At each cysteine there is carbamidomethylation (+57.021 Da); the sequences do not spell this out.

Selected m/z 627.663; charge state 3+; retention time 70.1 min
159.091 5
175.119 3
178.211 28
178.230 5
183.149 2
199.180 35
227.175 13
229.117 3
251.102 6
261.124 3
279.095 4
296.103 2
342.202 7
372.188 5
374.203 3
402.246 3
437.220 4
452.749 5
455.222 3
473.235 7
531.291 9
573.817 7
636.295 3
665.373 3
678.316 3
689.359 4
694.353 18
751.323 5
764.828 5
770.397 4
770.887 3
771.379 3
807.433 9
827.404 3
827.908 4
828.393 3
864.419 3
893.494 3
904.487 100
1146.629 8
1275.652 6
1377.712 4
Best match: LLDYTEK[+114.0429]PLYENLR (very strong)
Mods: a diglycine remnant of ubiquitin on K7; Calculated mass: 1879.9680 Da; Explained intensity: 72%; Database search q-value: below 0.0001; Protein match: Serine/threonine-protein kinase VRK1 (VRK1, Q99986)
Identified fragments:
175.119  y1
199.180  a2
227.175  b2
229.117  internal-LD
251.102  internal-DY-CO
279.095  internal-DY
342.202  b3
372.188  internal-EK[+114.0429]
402.246  y3
452.749  y7++
455.222  internal-TEK[+114.0429]-H2O
473.235  internal-TEK[+114.0429]
531.291  y4
573.817  y8++
636.295  internal-YTEK[+114.0429]
694.353  y5
770.397  y11++
807.433  y6
827.908  y12++
904.487  y7
1146.629  y8

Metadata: The analysed material came from Homo sapiens. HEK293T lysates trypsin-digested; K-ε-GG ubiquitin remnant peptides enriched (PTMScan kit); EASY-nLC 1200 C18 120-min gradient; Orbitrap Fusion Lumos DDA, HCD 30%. Sample details: strain: HEK293T; material: cells; genotype: mysterin RING finger mutant (H4014N) overexpression; extract: K-ε-GG ubiquitin remnant peptide enrichment. enzyme=trypsin. Note that the data were acquired on Orbitrap Fusion Lumos with HCD fragmentation.